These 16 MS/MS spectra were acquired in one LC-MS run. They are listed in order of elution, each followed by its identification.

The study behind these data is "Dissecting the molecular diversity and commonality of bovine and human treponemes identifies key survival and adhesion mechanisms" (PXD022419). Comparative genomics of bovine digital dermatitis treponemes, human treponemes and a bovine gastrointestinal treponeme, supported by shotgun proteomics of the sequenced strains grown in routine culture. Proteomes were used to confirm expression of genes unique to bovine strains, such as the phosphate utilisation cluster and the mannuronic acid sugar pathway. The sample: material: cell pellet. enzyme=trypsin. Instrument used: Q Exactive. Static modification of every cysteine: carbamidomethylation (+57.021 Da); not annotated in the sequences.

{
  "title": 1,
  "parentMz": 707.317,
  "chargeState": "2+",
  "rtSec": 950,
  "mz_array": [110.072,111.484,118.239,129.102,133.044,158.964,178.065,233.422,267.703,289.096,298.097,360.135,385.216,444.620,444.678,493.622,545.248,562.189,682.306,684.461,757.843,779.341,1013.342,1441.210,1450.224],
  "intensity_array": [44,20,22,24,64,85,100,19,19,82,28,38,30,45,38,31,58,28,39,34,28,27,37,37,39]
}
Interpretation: CQACIVHCHTK
How sure: 99%
Annotated peaks: imm(H) at 110.072; y1-H2O at 129.102; a1 at 133.044; b2 at 289.096; b3 at 360.135; y3 at 385.216; y4 at 545.248; y5 at 682.306

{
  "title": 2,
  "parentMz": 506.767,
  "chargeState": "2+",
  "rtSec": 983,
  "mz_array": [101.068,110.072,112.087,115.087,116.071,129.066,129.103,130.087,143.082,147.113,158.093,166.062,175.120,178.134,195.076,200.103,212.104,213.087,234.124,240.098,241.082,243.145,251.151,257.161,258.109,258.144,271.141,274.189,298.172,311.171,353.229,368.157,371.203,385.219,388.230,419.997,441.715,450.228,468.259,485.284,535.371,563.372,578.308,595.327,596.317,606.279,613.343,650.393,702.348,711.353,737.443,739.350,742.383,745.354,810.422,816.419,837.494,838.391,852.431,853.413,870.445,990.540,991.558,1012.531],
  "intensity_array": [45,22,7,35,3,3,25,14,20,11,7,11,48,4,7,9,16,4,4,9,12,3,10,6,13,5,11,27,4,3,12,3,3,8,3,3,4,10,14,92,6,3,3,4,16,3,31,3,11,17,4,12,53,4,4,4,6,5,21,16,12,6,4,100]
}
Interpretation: AAQEQPNVR
How sure: 99%
Annotated peaks: imm(R-NH3) at 112.087; a2 at 115.087; b2 at 143.082; y1-NH3 at 158.093; y1 at 175.120; int. AQ at 200.103; int. PN at 212.104; int. QE-H2O at 240.098; y4(2+) at 243.145; y2-NH3 at 257.161; int. QE at 258.109; b3 at 271.141; y2 at 274.189; int. PNV at 311.171; y3-NH3 at 371.203; y3 at 388.230; y4-NH3 at 468.259; y4 at 485.284; y5-NH3 at 596.317; y5 at 613.343; y6 at 742.383; y7-H2O at 852.431; y7-NH3 at 853.413; y7 at 870.445

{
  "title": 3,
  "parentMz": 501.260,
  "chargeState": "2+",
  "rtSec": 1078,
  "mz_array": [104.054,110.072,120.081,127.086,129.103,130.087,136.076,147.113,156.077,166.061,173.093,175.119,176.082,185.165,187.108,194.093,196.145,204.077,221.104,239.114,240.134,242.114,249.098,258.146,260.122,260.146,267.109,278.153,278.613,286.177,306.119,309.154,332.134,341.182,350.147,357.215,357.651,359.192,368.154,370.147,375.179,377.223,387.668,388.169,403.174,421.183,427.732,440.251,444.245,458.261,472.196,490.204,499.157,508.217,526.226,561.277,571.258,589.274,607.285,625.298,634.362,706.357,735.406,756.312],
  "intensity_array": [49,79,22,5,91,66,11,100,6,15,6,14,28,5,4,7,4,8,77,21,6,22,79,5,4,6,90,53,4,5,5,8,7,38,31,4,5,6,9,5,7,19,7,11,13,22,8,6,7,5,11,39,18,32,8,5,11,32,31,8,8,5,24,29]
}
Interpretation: EHTASVVMK
How sure: 99%
Annotated peaks: imm(M) at 104.054; imm(H) at 110.072; y1-H2O at 129.103; y1-NH3 at 130.087; y1 at 147.113; int. TA at 173.093; int. SV at 187.108; a2 at 239.114; int. ASV-H2O at 240.134; int. TAS-H2O at 242.114; b2-H2O at 249.098; int. ASV at 258.146; int. TAS at 260.122; b2 at 267.109; y2 at 278.153; int. SVV at 286.177; b3-H2O at 350.147; int. ASVV at 357.215; int. TASV at 359.192; b3 at 368.154; y3 at 377.223; b4-H2O at 421.183; y8-H2O(2+) at 427.732; b5-H2O at 508.217; b5 at 526.226; b6-H2O at 607.285; b6 at 625.298; y6 at 634.362; b7-H2O at 706.357; y7 at 735.406

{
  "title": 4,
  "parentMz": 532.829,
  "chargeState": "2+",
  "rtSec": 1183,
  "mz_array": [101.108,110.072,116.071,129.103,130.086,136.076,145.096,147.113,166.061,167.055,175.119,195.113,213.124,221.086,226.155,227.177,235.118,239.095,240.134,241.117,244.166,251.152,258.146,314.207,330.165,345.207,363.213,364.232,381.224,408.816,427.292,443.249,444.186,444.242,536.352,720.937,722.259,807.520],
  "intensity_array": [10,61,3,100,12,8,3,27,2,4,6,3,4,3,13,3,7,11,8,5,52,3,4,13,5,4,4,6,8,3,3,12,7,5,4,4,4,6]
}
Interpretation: KESIIIHPK
How sure: 98%
Annotated peaks: a1 at 101.108; imm(H) at 110.072; y1-H2O at 129.103; y1-NH3 at 130.086; y1 at 147.113; y2-H2O at 226.155; int. II at 227.177; int. HP at 235.118; b2-H2O at 240.134; b2-NH3 at 241.117; y2 at 244.166; int. IH at 251.152; b2 at 258.146; int. SII at 314.207; int. ESI at 330.165; y3-H2O at 363.213; int. IIH at 364.232; y3 at 381.224; int. SIII at 427.292; int. ESII at 443.249

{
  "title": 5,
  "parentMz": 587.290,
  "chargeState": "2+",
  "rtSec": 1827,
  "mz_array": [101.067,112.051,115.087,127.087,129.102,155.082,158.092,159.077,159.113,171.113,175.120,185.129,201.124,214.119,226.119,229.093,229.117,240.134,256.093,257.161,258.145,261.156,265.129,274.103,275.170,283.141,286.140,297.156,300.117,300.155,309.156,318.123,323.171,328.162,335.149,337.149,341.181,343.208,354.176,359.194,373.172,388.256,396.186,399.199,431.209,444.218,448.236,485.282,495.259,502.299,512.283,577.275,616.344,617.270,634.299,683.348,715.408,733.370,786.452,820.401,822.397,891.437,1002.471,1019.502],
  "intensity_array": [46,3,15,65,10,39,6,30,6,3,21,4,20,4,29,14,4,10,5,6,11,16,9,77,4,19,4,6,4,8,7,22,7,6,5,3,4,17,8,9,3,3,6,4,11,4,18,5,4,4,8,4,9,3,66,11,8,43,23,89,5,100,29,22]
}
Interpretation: GPQASVGELCR
How sure: 99%
Annotated peaks: a2 at 127.087; b2 at 155.082; y1-NH3 at 158.092; y1 at 175.120; int. PQ at 226.119; int. ASV-H2O at 240.134; int. ASV at 258.145; b3-H2O at 265.129; b3 at 283.141; int. VGE at 286.140; int. PQA at 297.156; int. GEL at 300.155; y2-NH3 at 318.123; y2 at 335.149; b4-NH3 at 337.149; b4 at 354.176; int. SVGE at 373.172; y3-NH3 at 431.209; y3 at 448.236; y4 at 577.275; y5-NH3 at 617.270; y5 at 634.299; y6 at 733.370; y7 at 820.401; b9-NH3 at 822.397; y8 at 891.437; y9-NH3 at 1002.471; y9 at 1019.502
Further peaks fit a co-eluting peptide: TGDIAVNNLQK/2 at m/z 586.82, with b2 at 159.077; b3 at 274.103; y2 at 275.170; y3 at 388.256; y4 at 502.299; y5 at 616.344; y6 at 715.408; y7 at 786.452

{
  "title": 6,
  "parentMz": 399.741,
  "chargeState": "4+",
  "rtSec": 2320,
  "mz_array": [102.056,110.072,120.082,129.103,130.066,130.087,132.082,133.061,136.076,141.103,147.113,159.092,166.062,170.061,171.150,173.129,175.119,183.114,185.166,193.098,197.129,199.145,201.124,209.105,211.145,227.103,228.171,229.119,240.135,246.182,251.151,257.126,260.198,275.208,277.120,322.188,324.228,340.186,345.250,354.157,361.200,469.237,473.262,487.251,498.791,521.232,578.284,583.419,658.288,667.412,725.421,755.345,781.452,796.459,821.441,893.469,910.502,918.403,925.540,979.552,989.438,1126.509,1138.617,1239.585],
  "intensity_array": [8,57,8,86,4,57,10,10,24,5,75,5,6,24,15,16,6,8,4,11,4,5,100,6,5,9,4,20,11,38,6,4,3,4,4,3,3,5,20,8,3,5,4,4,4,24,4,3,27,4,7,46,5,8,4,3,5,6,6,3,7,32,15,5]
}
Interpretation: DLEKKPELANIVVK
How sure: 90%
Annotated peaks: imm(E) at 102.056; y1-H2O at 129.103; y1-NH3 at 130.087; y1 at 147.113; y3(2+) at 173.129; a2 at 201.124; y2-H2O at 228.171; b2 at 229.119; y2 at 246.182; int. PEL at 340.186; y3 at 345.250; b13(2+) at 725.421; b10 at 1138.617
Further peaks fit a co-eluting peptide: DQILHAYPHCWR/4 at m/z 399.70, with y1 at 175.119; y2 at 361.200; y3 at 521.232; y4 at 658.288; y5 at 755.345; y6 at 918.403; y7 at 989.438; y8 at 1126.509; y9 at 1239.585

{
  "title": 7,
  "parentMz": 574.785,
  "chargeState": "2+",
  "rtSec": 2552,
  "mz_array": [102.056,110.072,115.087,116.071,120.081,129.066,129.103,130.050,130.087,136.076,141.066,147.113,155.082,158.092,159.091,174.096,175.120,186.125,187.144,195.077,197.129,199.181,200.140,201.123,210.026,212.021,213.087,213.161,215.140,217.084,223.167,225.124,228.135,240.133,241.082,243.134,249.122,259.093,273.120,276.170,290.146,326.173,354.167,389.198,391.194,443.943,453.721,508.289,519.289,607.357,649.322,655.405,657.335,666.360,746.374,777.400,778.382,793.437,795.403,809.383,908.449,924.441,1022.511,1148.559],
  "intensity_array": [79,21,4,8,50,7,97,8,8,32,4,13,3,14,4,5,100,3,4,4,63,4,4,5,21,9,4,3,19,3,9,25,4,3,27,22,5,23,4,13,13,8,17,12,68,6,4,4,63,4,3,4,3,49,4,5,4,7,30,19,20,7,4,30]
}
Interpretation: [Gln->pyro-Glu]-QLEEFKTDR
How sure: 99%
Annotated peaks: imm(E) at 102.056; imm(F) at 120.081; y1-NH3 at 158.092; y1 at 175.120; a2 at 197.129; int. LE-CO at 215.140; int. TD at 217.084; b2 at 225.124; int. EE-H2O at 241.082; int. LE at 243.134; int. EE at 259.093; y2-NH3 at 273.120; int. FK at 276.170; y2 at 290.146; a3 at 326.173; b3 at 354.167; y6-H2O(2+) at 389.198; y3 at 391.194; y7-H2O(2+) at 453.721; y4 at 519.289; y5-NH3 at 649.322; y5 at 666.360; y6-H2O at 777.400; y6-NH3 at 778.382; y6 at 795.403; y7 at 924.441; precursor at 1148.559

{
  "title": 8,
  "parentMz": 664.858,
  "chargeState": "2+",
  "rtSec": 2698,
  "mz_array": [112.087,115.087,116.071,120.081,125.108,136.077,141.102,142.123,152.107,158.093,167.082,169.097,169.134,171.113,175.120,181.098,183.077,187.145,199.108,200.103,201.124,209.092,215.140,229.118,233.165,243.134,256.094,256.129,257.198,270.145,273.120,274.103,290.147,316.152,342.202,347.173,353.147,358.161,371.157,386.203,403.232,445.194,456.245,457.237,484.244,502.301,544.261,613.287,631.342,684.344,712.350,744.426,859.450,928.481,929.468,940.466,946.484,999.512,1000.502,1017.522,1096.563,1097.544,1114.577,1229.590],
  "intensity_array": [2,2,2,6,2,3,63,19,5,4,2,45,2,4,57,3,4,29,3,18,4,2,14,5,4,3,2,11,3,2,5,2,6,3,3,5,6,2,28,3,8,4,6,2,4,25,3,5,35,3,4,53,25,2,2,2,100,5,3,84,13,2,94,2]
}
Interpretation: ITPASDIEVIDR
How sure: 99%
Annotated peaks: imm(R-NH3) at 112.087; int. PA-CO at 141.102; y1-NH3 at 158.093; int. PA at 169.097; int. TP-CO at 171.113; y1 at 175.120; int. TP-H2O at 181.098; a2 at 187.145; int. TP at 199.108; int. DI-CO at 201.124; b2 at 215.140; int. DI at 229.118; int. IE at 243.134; int. ASD-H2O at 256.094; int. PAS at 256.129; int. TPA at 270.145; y2-NH3 at 273.120; int. ASD at 274.103; y2 at 290.147; int. SDI at 316.152; int. IEV at 342.202; int. DIE at 358.161; int. PASD at 371.157; y3-NH3 at 386.203; y3 at 403.232; int. SDIE at 445.194; int. PASDI at 484.244; y4 at 502.301; int. PASDIE at 613.287; y5 at 631.342; y6 at 744.426; y7 at 859.450; y8-H2O at 928.481; y8-NH3 at 929.468; y8 at 946.484; y9-H2O at 999.512; y9-NH3 at 1000.502; y9 at 1017.522; y10-H2O at 1096.563; y10-NH3 at 1097.544; y10 at 1114.577

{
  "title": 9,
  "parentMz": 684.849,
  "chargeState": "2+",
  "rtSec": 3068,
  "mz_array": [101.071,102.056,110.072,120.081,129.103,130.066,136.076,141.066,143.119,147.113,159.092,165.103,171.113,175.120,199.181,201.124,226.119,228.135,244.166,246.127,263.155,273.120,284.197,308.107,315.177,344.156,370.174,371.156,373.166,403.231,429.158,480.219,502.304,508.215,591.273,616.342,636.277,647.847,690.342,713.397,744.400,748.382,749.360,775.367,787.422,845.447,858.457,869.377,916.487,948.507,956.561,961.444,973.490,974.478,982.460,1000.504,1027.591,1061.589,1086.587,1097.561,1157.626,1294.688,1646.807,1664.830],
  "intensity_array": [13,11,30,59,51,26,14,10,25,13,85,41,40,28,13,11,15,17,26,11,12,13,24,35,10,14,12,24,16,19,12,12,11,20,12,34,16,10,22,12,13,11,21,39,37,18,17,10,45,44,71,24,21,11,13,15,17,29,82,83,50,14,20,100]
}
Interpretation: FCISIENTSGLK
How sure: 90%
Annotated peaks: imm(E) at 102.056; imm(F) at 120.081; y1-H2O at 129.103; y1 at 147.113; b2 at 308.107; b4 at 508.215; y7 at 748.382; y9 at 948.507; y10 at 1061.589
Further peaks fit a co-eluting peptide: MKGDETLWIPGTDHAGIATQNVVER/4 at m/z 685.35, with y1 at 175.120; y3 at 403.231; y4 at 502.304; y5 at 616.342; y6 at 744.400; b7 at 775.367; y7 at 845.447; y8 at 916.487; b8 at 961.444; y10 at 1086.587; y11 at 1157.626; y12 at 1294.688; y16 at 1664.830

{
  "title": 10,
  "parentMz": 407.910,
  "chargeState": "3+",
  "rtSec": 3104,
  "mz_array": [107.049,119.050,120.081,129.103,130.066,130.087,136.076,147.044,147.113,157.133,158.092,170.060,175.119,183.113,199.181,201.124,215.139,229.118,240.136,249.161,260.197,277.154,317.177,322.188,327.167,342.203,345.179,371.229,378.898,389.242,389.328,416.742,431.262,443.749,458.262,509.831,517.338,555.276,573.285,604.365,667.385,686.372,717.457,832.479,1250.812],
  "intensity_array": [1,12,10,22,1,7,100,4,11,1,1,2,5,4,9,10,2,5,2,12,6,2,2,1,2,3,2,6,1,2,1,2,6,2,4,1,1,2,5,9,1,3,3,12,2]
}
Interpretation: YLLDLSKELK
How sure: 99%
Annotated peaks: y1-H2O at 129.103; y1-NH3 at 130.087; imm(Y) at 136.076; y1 at 147.113; int. LS-H2O at 183.113; int. LS at 201.124; int. LD at 229.118; a2 at 249.161; y2 at 260.197; b2 at 277.154; int. SKE-H2O at 327.167; int. LLD at 342.203; int. SKE at 345.179; y3-H2O at 371.229; y3 at 389.242; y7(2+) at 416.742; int. LSKE at 458.262; y4 at 517.338; y5 at 604.365; y6 at 717.457; y7 at 832.479

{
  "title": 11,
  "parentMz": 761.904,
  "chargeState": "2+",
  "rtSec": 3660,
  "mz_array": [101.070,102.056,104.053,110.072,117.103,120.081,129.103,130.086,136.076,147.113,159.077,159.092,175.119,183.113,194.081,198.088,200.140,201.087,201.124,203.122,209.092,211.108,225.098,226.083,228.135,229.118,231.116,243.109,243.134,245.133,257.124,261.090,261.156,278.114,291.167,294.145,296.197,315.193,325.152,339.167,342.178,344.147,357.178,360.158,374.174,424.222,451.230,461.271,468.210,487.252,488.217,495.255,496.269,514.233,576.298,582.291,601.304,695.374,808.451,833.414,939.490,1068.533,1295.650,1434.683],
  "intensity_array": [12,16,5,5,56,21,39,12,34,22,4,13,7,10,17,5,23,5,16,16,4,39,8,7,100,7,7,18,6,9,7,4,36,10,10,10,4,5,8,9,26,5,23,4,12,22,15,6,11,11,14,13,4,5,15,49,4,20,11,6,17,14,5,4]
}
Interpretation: VQNLEMLISAYNK
How sure: 99%
Annotated peaks: imm(Q) at 101.070; imm(E) at 102.056; imm(M) at 104.053; y1-H2O at 129.103; y1-NH3 at 130.086; imm(Y) at 136.076; y1 at 147.113; int. SA at 159.077; int. IS-H2O at 183.113; a2 at 200.140; int. IS at 201.124; b2-NH3 at 211.108; b2 at 228.135; int. QN at 243.109; int. LE at 243.134; int. ML at 245.133; int. EM at 261.090; y2 at 261.156; int. YN at 278.114; b3-NH3 at 325.152; int. NLE-H2O at 339.167; b3 at 342.178; int. NLE at 357.178; int. LEM at 374.174; y3 at 424.222; int. NLEM at 488.217; y4 at 495.255; y5 at 582.291; y6 at 695.374; y7 at 808.451; y8 at 939.490; y9 at 1068.533; y11 at 1295.650

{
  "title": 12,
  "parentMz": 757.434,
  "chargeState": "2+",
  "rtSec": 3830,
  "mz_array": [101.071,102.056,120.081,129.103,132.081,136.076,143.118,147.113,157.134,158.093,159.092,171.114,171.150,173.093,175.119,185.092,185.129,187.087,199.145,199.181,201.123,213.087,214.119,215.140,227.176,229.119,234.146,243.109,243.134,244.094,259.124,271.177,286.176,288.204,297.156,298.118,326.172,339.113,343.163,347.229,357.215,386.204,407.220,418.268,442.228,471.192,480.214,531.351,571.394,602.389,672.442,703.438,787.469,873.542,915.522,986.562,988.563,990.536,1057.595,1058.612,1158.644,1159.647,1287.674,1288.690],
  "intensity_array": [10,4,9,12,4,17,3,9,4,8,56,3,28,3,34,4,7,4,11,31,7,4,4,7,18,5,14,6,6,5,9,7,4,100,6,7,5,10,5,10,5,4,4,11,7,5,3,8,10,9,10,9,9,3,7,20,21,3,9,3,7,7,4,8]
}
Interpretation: ILETAAQDLSLLAR
How sure: 98%
Annotated peaks: imm(Q) at 101.071; imm(E) at 102.056; y1-NH3 at 158.093; y1 at 175.119; a2 at 199.181; b2 at 227.176; y6 at 672.442; y7 at 787.469; y8 at 915.522; y9 at 986.562; y10 at 1057.595; y11 at 1158.644; y11 isotope at 1159.647; y12 at 1287.674
Further peaks fit a co-eluting peptide: VVEGGVNQGEWQNGLTALALSK/3 at m/z 757.40, with y1 at 147.113; b2 at 199.145; y2 at 234.146; y3 at 347.229; y4 at 418.268; b5 at 442.228; y5 at 531.351; y6 at 602.389; y7 at 703.438; y9 at 873.542

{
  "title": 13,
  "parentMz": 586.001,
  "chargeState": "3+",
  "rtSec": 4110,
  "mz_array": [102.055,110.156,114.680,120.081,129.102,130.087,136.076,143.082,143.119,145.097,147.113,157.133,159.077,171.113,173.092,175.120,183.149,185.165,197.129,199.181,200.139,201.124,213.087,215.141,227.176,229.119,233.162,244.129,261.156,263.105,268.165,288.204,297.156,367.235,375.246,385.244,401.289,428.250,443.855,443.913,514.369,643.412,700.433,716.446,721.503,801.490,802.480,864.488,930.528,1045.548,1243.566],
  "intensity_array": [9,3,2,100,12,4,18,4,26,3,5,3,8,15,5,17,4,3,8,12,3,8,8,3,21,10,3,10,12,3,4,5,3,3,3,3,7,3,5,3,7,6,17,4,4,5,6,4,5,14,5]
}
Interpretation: AVITAAALDETGELILR
How sure: 99%
Annotated peaks: imm(E) at 102.055; a2 at 143.119; b2 at 171.113; y1 at 175.120; int. TAA at 244.129; y2 at 288.204; b4-H2O at 367.235; b4 at 385.244; y3 at 401.289; y4 at 514.369; y5 at 643.412; y6 at 700.433; y7 at 801.490; y8 at 930.528; y9 at 1045.548

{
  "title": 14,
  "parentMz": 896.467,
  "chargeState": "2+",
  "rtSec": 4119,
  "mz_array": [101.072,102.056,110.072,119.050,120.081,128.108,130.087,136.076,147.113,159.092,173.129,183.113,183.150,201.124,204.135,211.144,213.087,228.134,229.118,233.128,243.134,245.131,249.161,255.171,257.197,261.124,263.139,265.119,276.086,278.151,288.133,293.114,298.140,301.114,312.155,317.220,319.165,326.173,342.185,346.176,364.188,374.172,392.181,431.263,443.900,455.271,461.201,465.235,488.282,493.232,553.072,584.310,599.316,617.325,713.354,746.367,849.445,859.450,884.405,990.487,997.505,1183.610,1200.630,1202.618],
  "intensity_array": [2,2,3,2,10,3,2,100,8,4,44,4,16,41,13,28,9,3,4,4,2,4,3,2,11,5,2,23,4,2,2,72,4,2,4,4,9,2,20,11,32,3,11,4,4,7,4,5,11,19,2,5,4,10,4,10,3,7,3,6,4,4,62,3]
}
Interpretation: SIYEVPLMLEEGNLGK
How sure: 99%
Annotated peaks: imm(E) at 102.056; y1-NH3 at 130.087; imm(Y) at 136.076; y1 at 147.113; a2 at 173.129; b2-H2O at 183.113; int. PL-CO at 183.150; b2 at 201.124; y2 at 204.135; int. PL at 211.144; int. NL at 228.134; int. EV at 229.118; int. LE at 243.134; int. LM at 245.131; int. YE-CO at 265.119; int. YE at 293.114; int. EGN at 301.114; y3 at 317.220; int. EVP at 326.173; int. PLM at 342.185; b3-H2O at 346.176; b3 at 364.188; int. MLE at 374.172; int. YEV at 392.181; y4 at 431.263; int. PLML at 455.271; a4 at 465.235; y5 at 488.282; b4 at 493.232; int. PLMLE at 584.310; y6-H2O at 599.316; y6 at 617.325; int. PLMLEE at 713.354; y7 at 746.367; y8 at 859.450; y9 at 990.487; y11-NH3 at 1183.610; y11 at 1200.630

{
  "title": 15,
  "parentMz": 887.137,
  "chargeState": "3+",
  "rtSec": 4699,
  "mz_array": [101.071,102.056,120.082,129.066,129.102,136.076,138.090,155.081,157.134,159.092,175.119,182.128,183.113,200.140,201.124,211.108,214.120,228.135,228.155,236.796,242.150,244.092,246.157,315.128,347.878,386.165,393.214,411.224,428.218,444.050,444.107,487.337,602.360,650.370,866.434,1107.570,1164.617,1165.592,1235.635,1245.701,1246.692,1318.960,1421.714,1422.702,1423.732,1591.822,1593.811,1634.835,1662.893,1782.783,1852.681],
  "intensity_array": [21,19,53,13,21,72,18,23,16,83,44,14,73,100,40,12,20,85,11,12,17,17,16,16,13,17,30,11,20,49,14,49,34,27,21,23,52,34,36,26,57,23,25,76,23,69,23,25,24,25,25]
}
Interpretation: QVVTAAADGALAGIWAGNYIDDIKAR
How sure: 90%
Annotated peaks: a1 at 101.071; int. GA at 129.066; imm(Y) at 136.076; imm(W) at 159.092; y1 at 175.119; int. VT-H2O at 183.113; a2 at 200.140; int. VT at 201.124; b2-NH3 at 211.108; int. AAA at 214.120; b2 at 228.135; int. GAL at 242.150; int. ADG at 244.092; y2 at 246.157; int. AADG at 315.128; b4-NH3 at 411.224; y4 at 487.337; y5 at 602.360; b10-H2O at 866.434; y9 at 1107.570; y10 at 1164.617; y11 at 1235.635; y12 at 1421.714; y14 at 1591.822; y15 at 1662.893

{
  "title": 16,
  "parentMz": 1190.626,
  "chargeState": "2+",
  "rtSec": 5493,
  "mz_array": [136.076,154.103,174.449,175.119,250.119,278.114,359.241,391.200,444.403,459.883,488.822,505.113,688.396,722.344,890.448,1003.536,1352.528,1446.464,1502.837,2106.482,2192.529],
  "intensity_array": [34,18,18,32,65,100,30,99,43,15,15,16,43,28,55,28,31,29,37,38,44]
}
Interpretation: NYLLSDTASDAILLSDITDALR
How sure: 90%
Annotated peaks: imm(Y) at 136.076; y1 at 175.119; a2 at 250.119; b2 at 278.114; y3 at 359.241; b3 at 391.200; y6 at 688.396; y8 at 890.448; y9 at 1003.536